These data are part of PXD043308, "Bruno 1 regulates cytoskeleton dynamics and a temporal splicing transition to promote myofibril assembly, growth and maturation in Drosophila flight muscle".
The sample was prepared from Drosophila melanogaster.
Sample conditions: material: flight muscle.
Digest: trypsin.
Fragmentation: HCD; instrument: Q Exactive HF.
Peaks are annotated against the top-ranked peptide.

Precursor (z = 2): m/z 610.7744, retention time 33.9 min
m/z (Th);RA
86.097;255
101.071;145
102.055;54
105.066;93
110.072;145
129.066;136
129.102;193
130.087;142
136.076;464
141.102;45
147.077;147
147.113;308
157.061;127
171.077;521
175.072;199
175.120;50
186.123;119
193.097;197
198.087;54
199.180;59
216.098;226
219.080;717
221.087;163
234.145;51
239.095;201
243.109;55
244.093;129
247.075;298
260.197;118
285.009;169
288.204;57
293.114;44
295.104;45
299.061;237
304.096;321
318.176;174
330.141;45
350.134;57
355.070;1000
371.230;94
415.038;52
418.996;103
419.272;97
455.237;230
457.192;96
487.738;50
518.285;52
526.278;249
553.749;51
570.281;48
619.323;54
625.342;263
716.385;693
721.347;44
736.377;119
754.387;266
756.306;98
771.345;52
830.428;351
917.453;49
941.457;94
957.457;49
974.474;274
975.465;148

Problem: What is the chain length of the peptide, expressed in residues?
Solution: The peptide has 11 residues.

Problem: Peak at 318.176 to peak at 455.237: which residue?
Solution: Taking the difference yields 137.061, in agreement with histidine (H), residue mass 137.059.

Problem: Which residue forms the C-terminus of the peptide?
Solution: Lysine, i.e. K.

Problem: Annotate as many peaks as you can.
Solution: [(147.113, "y1 +K"), (318.176, "y3 +NG"), (455.237, "y4 +H"), (526.278, "y5 +A"), (625.342, "y6 +V"), (754.387, "y7 +E"), (917.453, "y8 +Y"), (974.474, "y9 +G"), (487.738, "y9++"), (247.075, "b2 +DM"), (304.096, "b3 +G"), (129.102, "y1-H2O"), (130.087, "y1-NH3"), (186.123, "y2-H2O"), (736.377, "y7-H2O"), (219.080, "a2"), (350.134, "int(GYE)"), (102.055, "imm. E"), (110.072, "imm. H"), (136.076, "imm. Y")]

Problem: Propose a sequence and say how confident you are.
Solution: DMGYEVAHNGK
How sure: 99%

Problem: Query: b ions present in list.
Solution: b2 and b3.

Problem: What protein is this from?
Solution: protein-serine/threonine phosphatase (PpD3, Q9VH81), residues 453 to 463.

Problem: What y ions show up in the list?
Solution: y1, y3, y4, y5, y6, y7, y8 and y9.